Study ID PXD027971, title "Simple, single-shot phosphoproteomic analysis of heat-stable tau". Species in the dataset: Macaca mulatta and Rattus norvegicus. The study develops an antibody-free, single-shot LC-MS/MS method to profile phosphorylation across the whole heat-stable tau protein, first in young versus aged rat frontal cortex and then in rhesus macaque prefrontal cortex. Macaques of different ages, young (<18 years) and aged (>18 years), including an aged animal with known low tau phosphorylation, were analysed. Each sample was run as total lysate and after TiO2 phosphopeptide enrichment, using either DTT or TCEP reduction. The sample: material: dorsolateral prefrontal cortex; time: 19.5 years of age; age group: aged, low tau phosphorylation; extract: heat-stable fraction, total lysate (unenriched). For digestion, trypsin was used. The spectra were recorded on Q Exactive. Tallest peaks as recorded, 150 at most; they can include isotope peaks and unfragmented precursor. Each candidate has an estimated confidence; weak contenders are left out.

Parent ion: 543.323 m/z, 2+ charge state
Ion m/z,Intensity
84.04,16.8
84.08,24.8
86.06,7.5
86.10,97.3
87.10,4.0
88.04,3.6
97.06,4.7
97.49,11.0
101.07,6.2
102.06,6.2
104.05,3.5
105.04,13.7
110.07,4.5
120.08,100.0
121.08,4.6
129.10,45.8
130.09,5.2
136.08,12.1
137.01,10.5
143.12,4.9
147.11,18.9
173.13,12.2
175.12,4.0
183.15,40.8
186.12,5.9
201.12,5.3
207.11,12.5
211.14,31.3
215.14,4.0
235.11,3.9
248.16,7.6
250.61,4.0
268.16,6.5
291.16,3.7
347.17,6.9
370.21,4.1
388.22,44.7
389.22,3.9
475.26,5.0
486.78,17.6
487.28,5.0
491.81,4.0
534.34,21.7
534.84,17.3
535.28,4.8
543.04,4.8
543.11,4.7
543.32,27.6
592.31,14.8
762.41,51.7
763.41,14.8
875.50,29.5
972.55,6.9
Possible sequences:
- IPLGLGFPSGK	almost certain
Elemental formula: C52H84N12O13
Intensity explained: 69%
Backbone bonds with an ion: 7 of 10
Precursor neutral mass: 1084.631 Da
Peak identities: 120.08 F immonium, 86.10 L/I immonium, 762.41 y8, 129.10 y1-H2O, 388.22 y4, 183.15 a2, 211.14 b2, 875.50 y9, 84.08 K-NH3 immonium, 147.11 y1, 486.78 y10++, 763.41 y8 M+1, 592.31 y6, 972.55 y10, 268.16 int(PLG), 186.12 y2-H2O, 130.09 y1-NH3, 487.28 y10++ M+1, 121.08 F immonium M+1, 370.21 y4-H2O, 87.10 L/I immonium M+1, 389.22 y4 M+1, 291.16 y3